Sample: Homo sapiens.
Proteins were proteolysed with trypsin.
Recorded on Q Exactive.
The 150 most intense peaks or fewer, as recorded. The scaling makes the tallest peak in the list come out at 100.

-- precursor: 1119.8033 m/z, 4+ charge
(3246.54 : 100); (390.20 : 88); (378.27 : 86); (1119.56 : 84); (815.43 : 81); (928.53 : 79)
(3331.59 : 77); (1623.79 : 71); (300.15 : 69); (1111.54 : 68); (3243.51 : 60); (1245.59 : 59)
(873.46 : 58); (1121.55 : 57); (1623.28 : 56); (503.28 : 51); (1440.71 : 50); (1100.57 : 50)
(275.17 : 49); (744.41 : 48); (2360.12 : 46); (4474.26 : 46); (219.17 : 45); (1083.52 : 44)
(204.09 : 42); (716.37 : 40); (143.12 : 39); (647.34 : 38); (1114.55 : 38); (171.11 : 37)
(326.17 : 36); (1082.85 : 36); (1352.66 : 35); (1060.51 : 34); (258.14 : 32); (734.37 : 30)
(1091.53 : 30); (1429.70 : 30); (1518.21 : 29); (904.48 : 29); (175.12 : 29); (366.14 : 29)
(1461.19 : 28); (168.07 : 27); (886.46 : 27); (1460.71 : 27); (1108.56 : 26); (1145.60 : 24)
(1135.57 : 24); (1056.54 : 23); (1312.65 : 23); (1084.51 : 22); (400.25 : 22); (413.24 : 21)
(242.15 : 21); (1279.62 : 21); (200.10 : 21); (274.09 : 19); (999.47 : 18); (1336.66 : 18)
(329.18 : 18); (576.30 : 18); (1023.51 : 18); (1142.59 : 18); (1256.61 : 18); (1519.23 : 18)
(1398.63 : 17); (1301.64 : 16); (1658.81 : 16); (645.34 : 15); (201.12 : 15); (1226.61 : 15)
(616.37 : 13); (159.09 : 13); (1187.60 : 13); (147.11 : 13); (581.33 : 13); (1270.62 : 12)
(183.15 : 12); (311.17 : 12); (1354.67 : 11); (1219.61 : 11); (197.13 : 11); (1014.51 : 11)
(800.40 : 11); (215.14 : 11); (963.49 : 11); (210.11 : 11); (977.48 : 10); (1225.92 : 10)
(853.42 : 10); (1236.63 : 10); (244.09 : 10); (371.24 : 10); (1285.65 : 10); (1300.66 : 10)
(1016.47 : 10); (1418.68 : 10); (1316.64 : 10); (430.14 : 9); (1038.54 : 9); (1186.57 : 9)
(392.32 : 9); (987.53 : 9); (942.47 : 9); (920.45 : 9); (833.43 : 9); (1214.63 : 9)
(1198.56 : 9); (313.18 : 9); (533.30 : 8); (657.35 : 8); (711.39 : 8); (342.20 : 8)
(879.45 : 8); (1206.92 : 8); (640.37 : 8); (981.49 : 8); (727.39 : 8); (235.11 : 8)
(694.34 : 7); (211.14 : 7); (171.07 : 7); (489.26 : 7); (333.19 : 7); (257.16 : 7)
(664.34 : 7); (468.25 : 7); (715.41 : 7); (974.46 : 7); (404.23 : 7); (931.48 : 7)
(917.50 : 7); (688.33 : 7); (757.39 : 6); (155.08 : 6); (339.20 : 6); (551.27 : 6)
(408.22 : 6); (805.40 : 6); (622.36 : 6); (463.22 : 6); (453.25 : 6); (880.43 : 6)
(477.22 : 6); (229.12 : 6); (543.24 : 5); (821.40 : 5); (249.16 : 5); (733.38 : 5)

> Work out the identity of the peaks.
y(1) at 147.11; y(2) at 275.17; y(3) at 390.20; y(4) at 503.28; y(5) at 616.37; y(7) at 873.46; y(9) at 1100.57; y(11) at 1300.66; y(12) at 1429.70; y(17)^2 at 1023.51; y(22)^2 at 1301.64; y(29) at 3331.59; b(2) at 171.11; b(3) at 300.15; b(4) at 413.24; b(5) at 576.30; b(6) at 647.34; b(7) at 734.37; b(8) at 833.43; b(9) at 904.48; b(11) at 1145.60; b(22) at 2360.12; y(2)-H2O at 257.16; y(2)-NH3 at 258.14; y(6)-NH3 at 727.39; y(19)-H2O^2 at 1114.55; b(7)-H2O at 716.37; b(8)-H2O at 815.43; b(9)-H2O at 886.46; b(10)-H2O at 1014.51; b(12)-H2O at 1214.63; b(13)-NH3 at 1312.65; a(2) at 143.12; int. QLS-H2O at 311.17; int. PLD at 326.17; int. QLS at 329.18; int. VEI at 342.20

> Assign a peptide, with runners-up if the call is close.
AVEIYASVAQLSPLDSETLENEANNIKM[Oxidation]EAENLEQLIDQK [firm, 99%]

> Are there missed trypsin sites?
Cleavage was missed after K27, for a total of 1.

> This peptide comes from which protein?
Laminin subunit gamma-1 (LAMC1, P11047), residues 1264 to 1303.

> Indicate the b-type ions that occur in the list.
b2, b3, b4, b5, b6, b7, b8, b9, b11 and b22.

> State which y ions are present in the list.
y1, y2, y3, y4, y5, y7, y9, y11, y12, y17, y22 and y29.